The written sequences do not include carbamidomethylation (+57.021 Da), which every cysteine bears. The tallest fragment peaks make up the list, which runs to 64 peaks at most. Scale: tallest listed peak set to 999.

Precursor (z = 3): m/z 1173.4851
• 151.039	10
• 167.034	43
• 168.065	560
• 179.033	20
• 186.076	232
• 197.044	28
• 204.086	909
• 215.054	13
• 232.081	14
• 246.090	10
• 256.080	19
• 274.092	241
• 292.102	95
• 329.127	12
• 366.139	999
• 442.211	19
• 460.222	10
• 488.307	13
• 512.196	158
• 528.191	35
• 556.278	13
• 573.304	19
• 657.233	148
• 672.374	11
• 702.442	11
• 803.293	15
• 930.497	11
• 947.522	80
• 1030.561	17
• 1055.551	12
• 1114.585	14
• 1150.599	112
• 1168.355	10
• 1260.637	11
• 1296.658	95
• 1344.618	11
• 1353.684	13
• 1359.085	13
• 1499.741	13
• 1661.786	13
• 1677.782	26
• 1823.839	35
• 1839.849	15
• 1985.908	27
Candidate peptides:
1. NMTLLVEK with an N-glycan of about 2571 Da, composition not settled - 90%
Observed mass: 3517.433 Da
Ion assignments: 366.139 is HexHexNAc oxonium | 204.086 is HexNAc oxonium | 168.065 is HexNAc-2H2O oxonium | 274.092 is NeuAc-H2O oxonium | 186.076 is HexNAc-H2O oxonium | 512.196 is HexHexNAcFuc oxonium | 657.233 is HexHexNAcNeuAc oxonium | 1150.599 is Y1 | 292.102 is NeuAc oxonium | 1296.658 is Y1+Fuc | 947.522 is Y0 | 528.191 is Hex2HexNAc oxonium | 1677.782 is Y4 | 442.211 is b4-H2O | 573.304 is b5 | 1839.849 is Y5 | 488.307 is y4 | 556.278 is b5-NH3 | 1353.684 is Y2 | 1499.741 is Y2+Fuc | 329.127 is b3-H2O | 702.442 is y6 | 672.374 is b6 | 460.222 is b4 | 246.090 is b2

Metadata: The digesting enzyme was trypsin. The fragmentation method was HCD.